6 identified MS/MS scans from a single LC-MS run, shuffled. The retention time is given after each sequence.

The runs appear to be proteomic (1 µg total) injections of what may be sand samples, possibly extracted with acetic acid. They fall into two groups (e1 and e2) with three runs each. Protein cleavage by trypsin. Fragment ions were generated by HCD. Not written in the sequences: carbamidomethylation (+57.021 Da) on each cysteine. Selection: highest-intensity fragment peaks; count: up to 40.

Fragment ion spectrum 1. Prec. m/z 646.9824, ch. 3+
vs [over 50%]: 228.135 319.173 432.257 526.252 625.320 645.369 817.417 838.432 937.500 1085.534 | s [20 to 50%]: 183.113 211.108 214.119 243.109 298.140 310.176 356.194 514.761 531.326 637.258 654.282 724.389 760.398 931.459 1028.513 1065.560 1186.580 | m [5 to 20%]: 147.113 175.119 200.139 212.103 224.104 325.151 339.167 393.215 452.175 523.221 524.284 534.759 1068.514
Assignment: NGPEAANVTGPNGDNVIGSR
Match probability: 99%
Assignments: y1 at 175.119; PN internal at 212.103; NV internal at 214.119; PEA internal at 298.140; y3 at 319.173; y4 at 432.257; b5-NH3 at 452.175; y10 2+ at 514.761; b6-NH3 at 523.221; y5 at 531.326; y11-NH3 2+ at 534.759; b7-NH3 at 637.258; y6 at 645.369; b7 at 654.282; y7 at 760.398; y8 at 817.417; y9 at 931.459; y10 at 1028.513; y11-NH3 at 1068.514; y11 at 1085.534; y12 at 1186.580
Further peaks fit a co-eluting peptide: LNQVNVVSEYK [z=2] - y1 at 147.113; b2 at 228.135; y2 at 310.176; b3 at 356.194; y4 at 526.252; y5 at 625.320; y6 at 724.389; y7 at 838.432; y8 at 937.500; y9 at 1065.560
Eluted at 31.4 min

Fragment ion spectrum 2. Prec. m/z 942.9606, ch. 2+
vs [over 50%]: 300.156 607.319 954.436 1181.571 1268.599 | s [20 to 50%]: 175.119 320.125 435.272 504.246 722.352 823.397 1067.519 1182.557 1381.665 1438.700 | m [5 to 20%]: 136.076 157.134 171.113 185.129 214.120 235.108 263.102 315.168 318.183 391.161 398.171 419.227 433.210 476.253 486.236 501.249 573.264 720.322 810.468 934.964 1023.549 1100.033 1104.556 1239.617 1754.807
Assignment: IADFGLSNIMTDGDFLR
Match probability: 99%
Assignments: a2 at 157.134; GL internal at 171.113; y1 at 175.119; b2 at 185.129; DF-CO internal at 235.108; DF internal at 263.102; b3 at 300.156; LSN internal at 315.168; FGL internal at 318.183; DFG internal at 320.125; ADFG internal at 391.161; DFGL internal at 433.210; y3 at 435.272; a5 at 476.253; b5-H2O at 486.236; b5 at 504.246; y5 at 607.319; y6 at 722.352; y7 at 823.397; y8 at 954.436; y9 at 1067.519; y10 at 1181.571; y11 at 1268.599; y13 at 1438.700; y16-NH3 at 1754.807
Eluted at 81.2 min

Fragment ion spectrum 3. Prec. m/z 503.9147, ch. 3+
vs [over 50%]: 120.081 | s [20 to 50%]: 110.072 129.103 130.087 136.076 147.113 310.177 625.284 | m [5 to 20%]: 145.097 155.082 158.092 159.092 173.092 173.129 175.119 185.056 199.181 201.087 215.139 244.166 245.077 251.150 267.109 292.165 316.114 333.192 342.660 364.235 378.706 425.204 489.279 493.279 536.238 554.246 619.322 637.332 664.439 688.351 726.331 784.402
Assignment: IIHESGFTAEDYK
Match probability: 99%
Assignments: Imm-H at 110.072; Imm-F at 120.081; y1-H2O at 129.103; y1-NH3 at 130.087; Imm-Y at 136.076; TA-CO internal at 145.097; y1 at 147.113; TA-H2O internal at 155.082; TA internal at 173.092; a2 at 199.181; AE internal at 201.087; ED internal at 245.077; IH internal at 251.150; HE internal at 267.109; y2-H2O at 292.165; y2 at 310.177; AED internal at 316.114; b3 at 364.235; y3 at 425.204; b4 at 493.279; y4-H2O at 536.238; y4 at 554.246; b6-H2O at 619.322; y5 at 625.284; b6 at 637.332; y6 at 726.331; b7 at 784.402
Eluted at 28.1 min

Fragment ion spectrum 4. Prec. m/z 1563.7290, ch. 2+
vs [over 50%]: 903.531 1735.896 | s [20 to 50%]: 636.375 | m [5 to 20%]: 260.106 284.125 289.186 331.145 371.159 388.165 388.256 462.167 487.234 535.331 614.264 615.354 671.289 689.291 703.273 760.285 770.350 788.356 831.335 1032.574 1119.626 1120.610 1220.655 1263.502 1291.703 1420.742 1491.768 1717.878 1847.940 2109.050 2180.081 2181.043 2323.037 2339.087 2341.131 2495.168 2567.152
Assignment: DSVCVAGVCAEDQPFAEATSEPGITFVAAK
Match probability: 99%
Assignments: VC internal at 260.106; b3-H2O at 284.125; y3 at 289.186; CVA internal at 331.145; SEPG internal at 371.159; CVAG internal at 388.165; y4 at 388.256; b4 at 462.167; y5 at 535.331; b6-H2O at 614.264; PGITFV internal at 615.354; y6 at 636.375; b7-H2O at 671.289; b7 at 689.291; b8-H2O at 770.350; b8 at 788.356; y9 at 903.531; y10 at 1032.574; y11 at 1119.626; y12 at 1220.655; b12 at 1263.502; y13 at 1291.703; y14 at 1420.742; y15 at 1491.768; y17-H2O at 1717.878; y17 at 1735.896; y22 at 2339.087; y24 at 2495.168
Eluted at 67.5 min

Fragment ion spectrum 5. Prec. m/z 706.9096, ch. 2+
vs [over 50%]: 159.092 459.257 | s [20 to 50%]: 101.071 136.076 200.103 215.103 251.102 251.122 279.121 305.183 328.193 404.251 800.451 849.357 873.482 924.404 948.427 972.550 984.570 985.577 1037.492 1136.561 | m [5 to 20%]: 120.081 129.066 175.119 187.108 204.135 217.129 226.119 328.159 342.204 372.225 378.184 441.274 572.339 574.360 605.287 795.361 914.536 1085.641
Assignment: VDILVNNAGIVTGK
Match probability: 99%
Assignments: a2 at 187.108; y2 at 204.135; b2 at 215.103; y3 at 305.183; DIL internal at 342.204; y4 at 404.251; b4 at 441.274; y6 at 574.360; y9 at 873.482; y10 at 972.550; y11 at 1085.641
Eluted at 46.6 min

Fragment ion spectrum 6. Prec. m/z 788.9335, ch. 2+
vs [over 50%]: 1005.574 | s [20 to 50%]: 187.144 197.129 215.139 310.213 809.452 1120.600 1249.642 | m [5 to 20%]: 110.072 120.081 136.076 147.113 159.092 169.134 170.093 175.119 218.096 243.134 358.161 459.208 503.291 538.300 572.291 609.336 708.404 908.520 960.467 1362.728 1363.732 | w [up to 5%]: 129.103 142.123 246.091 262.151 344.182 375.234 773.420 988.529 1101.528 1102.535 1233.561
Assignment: LTLEDPVTVAYISR
Match probability: 99%
Assignments: Imm-Y at 136.076; y1 at 175.119; a2 at 187.144; b2-H2O at 197.129; b2 at 215.139; LE internal at 243.134; y2 at 262.151; b3-H2O at 310.213; TLE internal at 344.182; LED internal at 358.161; y3 at 375.234; TLED internal at 459.208; y9 2+ at 503.291; y4 at 538.300; b5 at 572.291; y5 at 609.336; y6 at 708.404; y7 at 809.452; y8 at 908.520; y9 at 1005.574; y10 at 1120.600; y11 at 1249.642; y12 at 1362.728; y12 M+1 at 1363.732
Eluted at 58.9 min